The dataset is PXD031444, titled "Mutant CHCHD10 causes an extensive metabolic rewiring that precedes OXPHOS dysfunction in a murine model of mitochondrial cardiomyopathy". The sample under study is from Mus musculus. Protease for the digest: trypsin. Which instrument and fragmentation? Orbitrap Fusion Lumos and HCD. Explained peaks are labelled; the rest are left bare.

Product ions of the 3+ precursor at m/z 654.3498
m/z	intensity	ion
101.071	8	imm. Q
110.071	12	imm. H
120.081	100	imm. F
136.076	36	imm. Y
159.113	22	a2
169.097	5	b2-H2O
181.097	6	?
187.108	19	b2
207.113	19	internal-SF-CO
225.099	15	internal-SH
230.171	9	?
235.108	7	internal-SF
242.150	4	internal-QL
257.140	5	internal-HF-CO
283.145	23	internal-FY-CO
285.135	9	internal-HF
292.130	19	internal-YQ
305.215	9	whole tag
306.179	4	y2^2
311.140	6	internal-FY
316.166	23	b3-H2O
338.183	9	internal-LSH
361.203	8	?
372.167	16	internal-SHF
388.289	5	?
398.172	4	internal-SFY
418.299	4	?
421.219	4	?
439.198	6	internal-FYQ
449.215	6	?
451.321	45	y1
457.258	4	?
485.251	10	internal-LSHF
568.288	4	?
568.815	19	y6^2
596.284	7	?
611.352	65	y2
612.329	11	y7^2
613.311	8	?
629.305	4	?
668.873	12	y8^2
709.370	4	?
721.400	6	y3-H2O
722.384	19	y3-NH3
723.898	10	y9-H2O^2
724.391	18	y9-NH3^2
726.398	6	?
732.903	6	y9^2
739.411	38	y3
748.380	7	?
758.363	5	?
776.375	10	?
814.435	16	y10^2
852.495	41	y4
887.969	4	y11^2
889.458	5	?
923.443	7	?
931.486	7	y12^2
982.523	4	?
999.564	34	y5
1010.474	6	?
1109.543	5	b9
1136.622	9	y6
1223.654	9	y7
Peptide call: VSFYQLSHFLQC(cam)K(tmtpro)
Certainty: 99%
Mods: carbamidomethylation on C12 and a TMTpro tag on K13
Chemical formula: C85[13C]7H138N20[15N]2O23S
Mass error: +3.8 ppm
Intensity explained: 86%
Bonds covered: 12 of 12
Source protein: Sarcoplasmic/endoplasmic reticulum calcium ATPase 2 (Atp2a2, O55143)
Residues whose order the peaks leave open: none